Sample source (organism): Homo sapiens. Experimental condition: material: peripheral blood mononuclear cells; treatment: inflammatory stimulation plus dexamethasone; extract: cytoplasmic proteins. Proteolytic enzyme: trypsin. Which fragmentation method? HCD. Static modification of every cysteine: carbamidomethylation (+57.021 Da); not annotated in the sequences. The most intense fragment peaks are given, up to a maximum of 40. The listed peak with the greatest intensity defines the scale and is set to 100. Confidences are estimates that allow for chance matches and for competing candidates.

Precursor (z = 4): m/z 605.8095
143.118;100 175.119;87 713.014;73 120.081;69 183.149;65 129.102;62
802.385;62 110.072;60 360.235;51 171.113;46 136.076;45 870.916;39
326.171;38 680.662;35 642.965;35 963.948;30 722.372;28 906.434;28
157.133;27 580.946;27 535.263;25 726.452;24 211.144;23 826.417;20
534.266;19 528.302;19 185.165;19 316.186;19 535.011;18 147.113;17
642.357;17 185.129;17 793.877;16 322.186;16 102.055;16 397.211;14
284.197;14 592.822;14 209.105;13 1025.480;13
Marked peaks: 102.055 = E immonium, 110.072 = H immonium, 143.118 = a2, 171.113 = b2, 175.119 = y1, 183.149 = int. IP-CO, 209.105 = int. AH, 211.144 = int. IP, 284.197 = b3, 316.186 = y5++, 326.171 = int. PLD, 360.235 = y3, 397.211 = int. PLDA, 528.302 = y9++, 534.266 = int. PLDAH, 535.011 = y18++++, 535.263 = y13+++, 580.946 = y14+++, 592.822 = y10++, 642.357 = y11++, 642.965 = y16+++, 680.662 = y17+++, 713.014 = y18+++, 722.372 = y12++, 793.877 = y13-NH3++, 802.385 = y13++, 826.417 = y7-NH3, 870.916 = y14++, 906.434 = y15++, 963.948 = y16++
Leading candidate: GIIPLDAHCCVEVLPDRDGKR
Probability: 99%
PTMs: only the fixed ones | Mass error: -0.5 ppm | Bond coverage: 14 of 20 | Taxon: Homo sapiens | Measured neutral mass: 2419.209 Da | Order not fixed by the main ion series: G1-I2, V13-D16, R17-D18, G19-K20